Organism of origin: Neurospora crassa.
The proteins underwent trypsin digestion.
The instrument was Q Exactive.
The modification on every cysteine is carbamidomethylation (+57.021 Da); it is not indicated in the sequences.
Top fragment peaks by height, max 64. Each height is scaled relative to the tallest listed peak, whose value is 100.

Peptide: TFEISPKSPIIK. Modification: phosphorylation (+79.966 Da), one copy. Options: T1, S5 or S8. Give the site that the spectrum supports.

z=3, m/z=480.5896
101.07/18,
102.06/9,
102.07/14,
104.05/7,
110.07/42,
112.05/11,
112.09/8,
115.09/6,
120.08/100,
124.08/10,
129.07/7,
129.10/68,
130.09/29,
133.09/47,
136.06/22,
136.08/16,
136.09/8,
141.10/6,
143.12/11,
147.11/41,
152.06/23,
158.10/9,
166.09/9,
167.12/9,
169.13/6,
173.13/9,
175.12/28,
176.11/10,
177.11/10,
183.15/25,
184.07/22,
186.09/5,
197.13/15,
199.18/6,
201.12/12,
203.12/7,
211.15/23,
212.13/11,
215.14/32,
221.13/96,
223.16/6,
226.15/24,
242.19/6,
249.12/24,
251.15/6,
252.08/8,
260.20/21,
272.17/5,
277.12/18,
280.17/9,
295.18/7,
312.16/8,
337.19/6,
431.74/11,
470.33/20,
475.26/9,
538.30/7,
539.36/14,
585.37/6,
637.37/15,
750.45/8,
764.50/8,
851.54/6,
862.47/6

With the modification on S8 there is a fit to y7²⁺ at 431.74 and y7 at 862.47; with it on S5 there is not. For b2 at 249.12, y7²⁺ at 431.74 and y8²⁺ at 475.26, S8 gives a match and placement on T1 gives none. The answer is S8, corresponding to TFEISPKS[Phospho]PIIK.

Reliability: 98%
Peak identities:
102.06 immonium E
120.08 immonium F
129.10 y1-H2O
130.09 y1-NH3
147.11 y1
221.13 a2
242.19 y2-H2O
249.12 b2
260.20 y2
431.74 y7²⁺
470.33 y4
475.26 y8²⁺
539.36 y5-H3PO4
764.50 y7-H3PO4
851.54 y8-H3PO4
862.47 y7